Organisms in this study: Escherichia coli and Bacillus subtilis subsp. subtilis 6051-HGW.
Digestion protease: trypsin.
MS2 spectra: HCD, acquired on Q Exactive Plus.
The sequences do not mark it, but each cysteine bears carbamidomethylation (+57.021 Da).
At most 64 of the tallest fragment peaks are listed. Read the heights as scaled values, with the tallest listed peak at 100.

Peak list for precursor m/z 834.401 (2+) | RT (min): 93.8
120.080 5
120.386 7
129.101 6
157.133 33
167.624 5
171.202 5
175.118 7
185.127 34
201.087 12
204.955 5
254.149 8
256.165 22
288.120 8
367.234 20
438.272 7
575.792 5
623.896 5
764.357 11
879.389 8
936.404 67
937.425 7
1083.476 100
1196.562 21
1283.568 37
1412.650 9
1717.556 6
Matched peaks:
175.118 y1 +R
764.357 y6
879.389 y7 +D
936.404 y8 +G
1083.476 y9 +F
1196.562 y10 +I
1412.650 y12 +ES
185.127 b2 +AL
256.165 b3 +A
157.133 a2
201.087 int AE
288.120 int AES
120.080 F immonium
Top candidate: ALAESIFGDEESMIR, almost certain, 99%
Mods: none | Calculated monoisotopic mass: 1666.7872 Da | Matched intensity: 73% | Backbone bonds with an ion: 8 of 14 | Residues the ladder does not order: A1-L2, E4-S5, E10-I14